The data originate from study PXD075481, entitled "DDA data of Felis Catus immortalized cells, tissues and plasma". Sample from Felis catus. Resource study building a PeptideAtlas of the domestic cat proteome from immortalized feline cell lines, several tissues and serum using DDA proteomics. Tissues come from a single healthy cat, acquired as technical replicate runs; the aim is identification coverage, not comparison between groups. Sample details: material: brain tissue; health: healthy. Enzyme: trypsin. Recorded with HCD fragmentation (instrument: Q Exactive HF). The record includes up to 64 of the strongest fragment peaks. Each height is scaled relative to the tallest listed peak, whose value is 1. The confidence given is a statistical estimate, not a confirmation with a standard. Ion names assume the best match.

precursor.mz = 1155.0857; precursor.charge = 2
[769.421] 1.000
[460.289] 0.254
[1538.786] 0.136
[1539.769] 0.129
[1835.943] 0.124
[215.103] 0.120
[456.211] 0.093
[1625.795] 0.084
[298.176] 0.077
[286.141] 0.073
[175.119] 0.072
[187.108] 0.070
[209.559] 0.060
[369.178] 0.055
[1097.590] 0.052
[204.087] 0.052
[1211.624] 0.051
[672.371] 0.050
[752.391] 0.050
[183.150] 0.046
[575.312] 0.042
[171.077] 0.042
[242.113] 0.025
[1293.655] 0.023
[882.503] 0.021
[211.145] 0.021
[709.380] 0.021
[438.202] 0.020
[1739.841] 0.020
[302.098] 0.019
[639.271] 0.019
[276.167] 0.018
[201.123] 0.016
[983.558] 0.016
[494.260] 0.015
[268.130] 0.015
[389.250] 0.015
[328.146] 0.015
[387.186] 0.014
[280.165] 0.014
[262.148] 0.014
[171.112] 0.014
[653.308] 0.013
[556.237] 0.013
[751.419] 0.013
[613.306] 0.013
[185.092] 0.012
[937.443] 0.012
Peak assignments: internal VA 171.112, y1 175.119, internal PI-28 183.150, internal SP 185.092, a2 187.108, internal IS 201.123, internal PI 211.145, b2 215.103, b3-18 268.130, y2 276.167, internal SPI-18 280.165, b3 286.141, internal SPI 298.176, b4-18 369.178, b4 387.186, y3 389.250, b5-18 456.211, y4 460.289, internal PPDAL 494.260, internal PTENN 556.237, y5 575.312, y6 672.371, y7-18 751.419, y7-17 752.391, y7 769.421, y8 882.503, y9 983.558, y10 1097.590, y11 1211.624, y14 1538.786, y15 1625.795, y17 1835.943
Best hit: DVATSPISPTENNTIPPDALTR
Conf.: almost certain, 99%
Modified residues: none | Precursor mass error: +0.9 ppm | Bond coverage: 17 of 21 | Protein match: non-specific serine/threonine protein kinase (PAK1, A0ABI8AHK4) | Position in protein: 215-236 | Neutral mass: 2308.157 Da